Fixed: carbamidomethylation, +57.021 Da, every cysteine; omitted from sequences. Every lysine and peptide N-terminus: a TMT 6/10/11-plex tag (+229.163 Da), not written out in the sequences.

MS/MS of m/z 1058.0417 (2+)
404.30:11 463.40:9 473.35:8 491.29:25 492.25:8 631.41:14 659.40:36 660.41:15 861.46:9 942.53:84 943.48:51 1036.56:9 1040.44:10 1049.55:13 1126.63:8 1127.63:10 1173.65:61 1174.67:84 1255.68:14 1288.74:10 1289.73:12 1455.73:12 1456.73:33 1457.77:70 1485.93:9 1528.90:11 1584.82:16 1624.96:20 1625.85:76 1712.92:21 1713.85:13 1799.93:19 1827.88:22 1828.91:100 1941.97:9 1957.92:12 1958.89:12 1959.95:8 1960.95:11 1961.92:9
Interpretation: SSSPAPADIAQ(deam)TVQEDLR
Conf.: strong
Next best: none
Modifications: deamidation on Q11
Calculated monoisotopic mass: 2114.0694 Da
Precursor error: -0.3 ppm
Intensity explained: 50%
Residues the ladder does not order: S1-S2, P4-A5, P6-A7, I9-A10, T12-V13, Q14-E15, L17-R18
Interpreted peaks:
660.41,y5
1173.65,y10
1288.74,y11
1456.73,y13
1624.96,y15
404.30,b2
491.29,b3
659.40,b5
942.53,b8
1126.63,b10
1255.68,b11
1455.73,b13
1712.92,b15
1827.88,b16
473.35,b3-H2O
463.40,a3
631.41,a5
1799.93,a16
492.25,b3 isotope
943.48,b8 isotope
1713.85,b15 isotope

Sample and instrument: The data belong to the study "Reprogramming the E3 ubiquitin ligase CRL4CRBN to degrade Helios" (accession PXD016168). Biological source: Homo sapiens. Conditions of this sample: run type: fraction series; strain: Jurkat; material: cells; health: T-cell acute lymphoblastic leukemia cell line; time: 4 hours; tmt channels: vehicle (DMSO) x3, ALV1 1 µM, ALV2 1 µM; fraction: 24. Digestion protease: trypsin. Instrument: Orbitrap Fusion Lumos, CID. MS2 resolution: low (0.5 m/z tolerance).